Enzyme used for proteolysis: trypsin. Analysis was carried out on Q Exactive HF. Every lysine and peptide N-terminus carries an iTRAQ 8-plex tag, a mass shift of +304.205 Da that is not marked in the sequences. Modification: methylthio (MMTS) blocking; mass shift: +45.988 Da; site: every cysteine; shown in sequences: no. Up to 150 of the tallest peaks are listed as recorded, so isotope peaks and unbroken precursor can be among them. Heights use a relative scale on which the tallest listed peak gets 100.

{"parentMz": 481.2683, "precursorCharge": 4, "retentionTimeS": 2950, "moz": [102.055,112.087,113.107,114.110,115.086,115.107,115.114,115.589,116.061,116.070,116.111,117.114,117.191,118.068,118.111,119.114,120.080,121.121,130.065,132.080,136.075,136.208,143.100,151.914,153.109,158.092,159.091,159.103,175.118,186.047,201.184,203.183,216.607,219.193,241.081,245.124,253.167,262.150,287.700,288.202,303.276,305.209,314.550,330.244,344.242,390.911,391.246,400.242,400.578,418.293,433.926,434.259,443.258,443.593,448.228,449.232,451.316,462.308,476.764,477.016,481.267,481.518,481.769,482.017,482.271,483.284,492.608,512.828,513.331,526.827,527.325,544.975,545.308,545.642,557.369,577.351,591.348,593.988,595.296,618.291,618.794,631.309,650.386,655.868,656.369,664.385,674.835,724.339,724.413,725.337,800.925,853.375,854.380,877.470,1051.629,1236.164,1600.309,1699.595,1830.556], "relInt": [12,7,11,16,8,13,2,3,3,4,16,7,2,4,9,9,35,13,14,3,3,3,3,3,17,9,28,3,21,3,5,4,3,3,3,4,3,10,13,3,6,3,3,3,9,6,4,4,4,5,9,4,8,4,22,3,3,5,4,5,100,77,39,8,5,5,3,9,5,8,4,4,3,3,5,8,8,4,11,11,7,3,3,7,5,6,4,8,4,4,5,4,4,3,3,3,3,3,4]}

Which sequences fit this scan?
LRLPREEEFWSR, probability 99%

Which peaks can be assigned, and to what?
[(481.267, "prec++++"), (481.518, "prec++++ isotope"), (481.769, "prec++++ 2nd isotope"), (159.091, "immonium W"), (448.228, "y3"), (175.118, "y1"), (114.110, "reporter"), (116.111, "reporter"), (115.107, "reporter"), (121.121, "reporter"), (287.700, "b2++"), (102.055, "immonium E"), (113.107, "reporter"), (595.296, "y4"), (618.291, "y9++"), (262.150, "y2"), (158.092, "y1-NH3"), (344.242, "b3++"), (119.114, "reporter"), (118.111, "reporter"), (482.017, "prec++++ 3rd isotope"), (724.339, "y5"), (443.258, "b8+++"), (526.827, "b6-NH3++"), (591.348, "b7-NH3++"), (117.114, "reporter"), (618.794, "y9++ isotope"), (655.868, "b8-NH3++"), (112.087, "immonium R-NH3"), (664.385, "b8++"), (462.308, "b5-NH3++"), (418.293, "b1"), (557.369, "b2-NH3"), (656.369, "b8-NH3++ isotope"), (477.016, "prec-NH3++++"), (674.835, "y10++"), (400.242, "b7+++"), (400.578, "b7+++ isotope"), (476.764, "prec-H2O++++"), (527.325, "b6-NH3++ isotope"), (443.593, "b8+++ isotope"), (725.337, "y5 isotope"), (854.380, "y6 isotope"), (245.124, "y2-NH3"), (853.375, "y6"), (305.209, "intact tag"), (288.202, "b2++ isotope"), (449.232, "y3 isotope"), (115.114, "reporter")]

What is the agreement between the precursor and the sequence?
The error is -1.9 ppm relative to the theoretical m/z of 481.2692.

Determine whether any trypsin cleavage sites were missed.
No cut occurred after R2 and R5, so the count is 2.

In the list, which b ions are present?
b1, b2, b3, b7 and b8.